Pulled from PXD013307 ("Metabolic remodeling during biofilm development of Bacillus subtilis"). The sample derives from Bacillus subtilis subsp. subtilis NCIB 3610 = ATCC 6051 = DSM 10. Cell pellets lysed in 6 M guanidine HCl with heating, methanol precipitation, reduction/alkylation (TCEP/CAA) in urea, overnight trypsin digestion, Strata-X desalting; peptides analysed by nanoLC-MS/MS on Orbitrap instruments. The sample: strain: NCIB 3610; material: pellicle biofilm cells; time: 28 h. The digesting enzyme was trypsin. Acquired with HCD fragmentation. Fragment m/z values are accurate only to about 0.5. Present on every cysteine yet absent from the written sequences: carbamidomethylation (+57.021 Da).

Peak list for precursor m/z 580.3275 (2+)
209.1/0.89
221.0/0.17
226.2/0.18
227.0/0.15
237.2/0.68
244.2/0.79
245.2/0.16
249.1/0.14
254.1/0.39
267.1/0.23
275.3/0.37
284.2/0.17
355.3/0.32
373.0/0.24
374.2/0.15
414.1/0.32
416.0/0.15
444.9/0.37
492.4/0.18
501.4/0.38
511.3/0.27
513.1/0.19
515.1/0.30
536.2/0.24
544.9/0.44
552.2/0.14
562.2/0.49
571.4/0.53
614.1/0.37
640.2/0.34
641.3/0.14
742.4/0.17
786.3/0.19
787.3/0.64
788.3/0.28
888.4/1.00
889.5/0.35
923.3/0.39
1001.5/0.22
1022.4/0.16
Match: ASLTFEHVKK
Confidence: 0.99
Elemental formula: C53H86N14O15
Source protein: Uncharacterized ABC transporter ATP-binding protein YurJ (yurJ, O32151)
Protein positions: 2-11
Protein's organism: Bacillus subtilis
Neutral mass: 1158.640 Da
Annotation: {"244.2": "a3", "254.1": "b3-18", "275.3": "y2", "373.0": "b4", "444.9": "y7(2+)", "501.4": "y8(2+)", "511.3": "y4", "544.9": "y9(2+)", "571.4": "parent-18(2+)", "640.2": "y5", "641.3": "y5 isotope", "786.3": "b7", "787.3": "y6", "788.3": "y6 isotope", "888.4": "y7", "889.5": "y7 isotope", "1001.5": "y8"}